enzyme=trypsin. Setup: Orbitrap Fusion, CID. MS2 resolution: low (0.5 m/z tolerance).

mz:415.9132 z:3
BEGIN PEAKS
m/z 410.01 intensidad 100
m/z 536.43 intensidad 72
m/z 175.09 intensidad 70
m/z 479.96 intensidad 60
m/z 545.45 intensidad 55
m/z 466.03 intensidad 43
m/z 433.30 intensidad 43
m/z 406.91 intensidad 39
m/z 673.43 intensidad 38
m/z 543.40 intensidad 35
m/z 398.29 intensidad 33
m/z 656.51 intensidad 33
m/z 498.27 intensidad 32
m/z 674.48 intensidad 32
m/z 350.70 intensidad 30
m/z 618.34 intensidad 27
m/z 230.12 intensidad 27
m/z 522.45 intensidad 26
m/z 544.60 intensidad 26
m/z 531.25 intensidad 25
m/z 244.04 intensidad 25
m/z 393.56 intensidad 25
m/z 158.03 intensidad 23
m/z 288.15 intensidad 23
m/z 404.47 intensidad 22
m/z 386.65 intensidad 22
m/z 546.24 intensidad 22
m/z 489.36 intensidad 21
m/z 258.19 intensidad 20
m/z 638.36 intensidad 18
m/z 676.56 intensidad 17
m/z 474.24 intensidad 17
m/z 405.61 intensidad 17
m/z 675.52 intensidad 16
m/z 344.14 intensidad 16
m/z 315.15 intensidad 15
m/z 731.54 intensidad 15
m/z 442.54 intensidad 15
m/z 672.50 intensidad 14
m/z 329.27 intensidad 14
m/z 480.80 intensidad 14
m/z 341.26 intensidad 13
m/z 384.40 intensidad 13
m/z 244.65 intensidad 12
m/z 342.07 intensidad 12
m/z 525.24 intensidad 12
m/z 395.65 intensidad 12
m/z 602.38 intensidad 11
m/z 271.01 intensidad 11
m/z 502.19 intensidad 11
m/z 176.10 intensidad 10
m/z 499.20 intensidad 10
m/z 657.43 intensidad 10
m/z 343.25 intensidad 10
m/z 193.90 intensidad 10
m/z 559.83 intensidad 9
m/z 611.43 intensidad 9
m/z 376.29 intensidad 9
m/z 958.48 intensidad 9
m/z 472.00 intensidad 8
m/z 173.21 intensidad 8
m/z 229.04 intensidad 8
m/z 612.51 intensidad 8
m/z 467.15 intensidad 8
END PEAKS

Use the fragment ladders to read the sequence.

Precursor (3+) at m/z 415.9132: neutral mass 1244.718 Da.

In the y series, reading runs from the C-terminus and begins at water plus a proton (19.018):
y1 175.09: +156.07 = R
y2 288.15: +113.06 = L/I
y3 474.24: +186.09 = W
y4 531.25: +57.01 = G
y5 618.34: +87.09 = S
y6 731.54: +113.20 = L/I
What remains between the final y ion and the whole peptide (MH+)? 514.19 = a gap that may be E + R, or V + W, after taking off the terminal +229.16 (this step gives no order)

Putting the steps together: {514.19}LSGWLR. This is not a full sequence. Any L could be I.

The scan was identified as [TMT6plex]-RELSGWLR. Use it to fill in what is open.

The gap of 514.19 is [TMT6plex]-RE, calculated 514.307.
Peptide mass: 1244.719 Da (calculated).

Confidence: 0.99
Peak labels: 175.09 -> y_1, 288.15 -> y_2, 474.24 -> y_3, 531.25 -> y_4, 618.34 -> y_5, 731.54 -> y_6, 193.90 -> b_1++, 386.65 -> b_5++, 958.48 -> b_6, 479.96 -> b_6++, 536.43 -> b_7++, 158.03 -> y_1-NH3, 498.27 -> b_2-NH3, 611.43 -> b_3-NH3, 410.01 -> precursor-H2O+++, 499.20 -> b_2-NH3 iso1